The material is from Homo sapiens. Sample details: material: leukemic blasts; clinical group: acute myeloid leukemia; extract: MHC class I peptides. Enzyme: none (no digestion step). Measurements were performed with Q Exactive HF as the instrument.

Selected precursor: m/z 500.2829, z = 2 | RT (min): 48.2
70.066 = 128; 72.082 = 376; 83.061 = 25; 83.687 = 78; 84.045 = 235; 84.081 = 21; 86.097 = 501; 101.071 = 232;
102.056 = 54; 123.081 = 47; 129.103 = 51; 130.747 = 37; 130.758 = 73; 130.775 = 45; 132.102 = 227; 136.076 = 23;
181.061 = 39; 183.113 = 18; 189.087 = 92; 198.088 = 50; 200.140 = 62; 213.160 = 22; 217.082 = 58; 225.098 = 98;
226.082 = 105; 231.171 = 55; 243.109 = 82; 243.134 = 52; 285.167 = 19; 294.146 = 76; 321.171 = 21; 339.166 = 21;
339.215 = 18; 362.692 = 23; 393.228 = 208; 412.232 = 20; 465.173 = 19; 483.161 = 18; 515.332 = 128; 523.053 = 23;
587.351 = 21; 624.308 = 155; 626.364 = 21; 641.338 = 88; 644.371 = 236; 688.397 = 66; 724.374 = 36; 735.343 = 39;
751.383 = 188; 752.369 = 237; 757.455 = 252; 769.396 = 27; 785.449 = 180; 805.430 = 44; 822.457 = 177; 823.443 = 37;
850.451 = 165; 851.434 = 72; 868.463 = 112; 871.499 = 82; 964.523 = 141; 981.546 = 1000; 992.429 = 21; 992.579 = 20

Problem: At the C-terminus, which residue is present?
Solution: The residue is leucine or isoleucine (L/I).

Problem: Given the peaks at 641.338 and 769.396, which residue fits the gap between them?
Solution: The spacing of 128.058 matches glutamine (Q), whose residue mass is 128.059.

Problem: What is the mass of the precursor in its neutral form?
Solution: 998.551 Da; that is (m/z − 1.00728) times 2.

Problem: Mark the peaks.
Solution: 132.10 = y1+ +L | 231.17 = y2+ +V | 515.33 = y4+ +RQ | 644.37 = y5+ +E | 757.46 = y6+ +L | 871.50 = y7+ +N | 243.11 = b2+ +QN | 641.34 = b5+ +LER | 321.17 = b5++ | 769.40 = b6+ +Q | 868.46 = b7+ +V | 213.16 = y2-H2O+ | 626.36 = y5-H2O+ | 225.10 = b2-H2O+ | 226.08 = b2-NH3+ | 339.17 = b3-NH3+ | 624.31 = b5-NH3+ | 751.38 = b6-H2O+ | 752.37 = b6-NH3+ | 850.45 = b7-H2O+ | 851.43 = b7-NH3+ | 101.07 = a1+ | 243.13 = internal LE | 285.17 = internal RQ | 72.08 = immonium V | 84.05 = immonium E-H2O | 86.10 = immonium L/I | 102.06 = immonium E

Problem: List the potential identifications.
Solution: QNLERQVL
Conf.: secure
Could also be: none

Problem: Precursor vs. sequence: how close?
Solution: By calculation the m/z is 500.2827, which means an error of +0.4 ppm.

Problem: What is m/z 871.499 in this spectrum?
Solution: Identity of m/z 871.499: y7+ - the last 7 residues (NLERQVL), charge 1+.